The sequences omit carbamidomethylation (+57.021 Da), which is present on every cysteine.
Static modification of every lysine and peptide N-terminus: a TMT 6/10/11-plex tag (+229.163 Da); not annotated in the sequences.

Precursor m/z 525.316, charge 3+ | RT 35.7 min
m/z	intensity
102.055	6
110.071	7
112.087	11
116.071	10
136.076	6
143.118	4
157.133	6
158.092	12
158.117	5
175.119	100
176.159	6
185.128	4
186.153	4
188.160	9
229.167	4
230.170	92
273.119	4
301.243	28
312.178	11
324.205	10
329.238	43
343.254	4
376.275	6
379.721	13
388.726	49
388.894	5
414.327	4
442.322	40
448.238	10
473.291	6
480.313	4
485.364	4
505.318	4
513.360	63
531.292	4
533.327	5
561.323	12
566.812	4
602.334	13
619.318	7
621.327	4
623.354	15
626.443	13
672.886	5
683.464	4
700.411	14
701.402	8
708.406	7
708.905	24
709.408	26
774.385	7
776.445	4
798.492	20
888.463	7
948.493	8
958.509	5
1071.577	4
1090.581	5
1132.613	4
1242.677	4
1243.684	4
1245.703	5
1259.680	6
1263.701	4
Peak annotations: {"y1": 175.119, "y3^2": 324.205, "y4": 776.445, "y4^2": 388.726, "y6": 948.493, "y7^2": 531.292, "y8": 1132.613, "y8^2": 566.812, "y9": 1245.703, "y9^2": 623.354, "b1": 329.238, "b2": 442.322, "b3": 513.360, "b4": 626.443, "b5": 683.464, "b6": 798.492, "b9^2": 700.411, "y1-NH3": 158.092, "y2-NH3": 273.119, "y4-H2O^2": 379.721, "a1": 301.243, "a2": 414.327, "a3": 485.364, "internal LA-CO": 157.133, "internal LA": 185.128, "internal KD": 473.291, "internal DEK": 602.334, "imm. E": 102.055, "imm. R-NH3": 112.087, "whole tag": 230.170}
Leading candidate: VLAIGDEKDR
Posterior probability: 0.99
Could also be: none
Modified residues: only the fixed ones | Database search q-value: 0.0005 | From protein: General transcription factor 3C polypeptide 1 (Gtf3c1, Q8K284) | Location: 1396-1405 | Organism: Mus musculus | Neutral mass: 1572.926 Da | Residues the ladder does not order: K8-D9

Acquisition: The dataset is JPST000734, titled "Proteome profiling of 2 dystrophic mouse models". The sample was obtained from Mus musculus. Experimental condition: strain: C57BL/6 background; material: tibialis anterior muscle; health: mixed: healthy and Duchenne muscular dystrophy models; multiplexed genotypes: wild type, mdx, mdx52 (3 mice each); fraction: IEF fraction 57. The peptides come from proteins digested with trypsin. Setup: Q Exactive, HCD.